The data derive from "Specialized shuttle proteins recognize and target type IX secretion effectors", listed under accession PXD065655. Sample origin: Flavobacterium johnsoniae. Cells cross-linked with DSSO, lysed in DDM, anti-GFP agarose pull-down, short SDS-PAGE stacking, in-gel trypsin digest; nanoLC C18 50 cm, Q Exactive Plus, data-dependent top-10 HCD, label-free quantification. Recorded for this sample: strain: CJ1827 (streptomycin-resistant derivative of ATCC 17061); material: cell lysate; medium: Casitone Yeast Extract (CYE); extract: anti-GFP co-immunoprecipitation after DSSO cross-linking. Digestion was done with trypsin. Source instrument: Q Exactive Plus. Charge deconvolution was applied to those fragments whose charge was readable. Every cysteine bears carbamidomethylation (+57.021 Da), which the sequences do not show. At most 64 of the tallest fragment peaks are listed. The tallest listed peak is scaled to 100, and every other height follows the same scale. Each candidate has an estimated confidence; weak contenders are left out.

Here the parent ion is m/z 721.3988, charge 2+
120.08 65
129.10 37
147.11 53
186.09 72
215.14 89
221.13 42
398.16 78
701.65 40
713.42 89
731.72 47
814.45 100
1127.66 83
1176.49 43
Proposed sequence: NAETVLTPEVLQK (prob. 0.90)
Modified residues: none
Matched intensity: 60%
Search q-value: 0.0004
Species: Flavobacterium johnsoniae
Precursor neutral mass: 1440.783 Da
Stretches of unproven order: N1-A2, T4-T7, P8-Q12
Matched peaks: 713.42 -> y6 | 215.14 -> int(LT) | 1127.66 -> y10 | 398.16 -> b4-H2O | 186.09 -> b2 | 147.11 -> y1 | 129.10 -> y1-H2O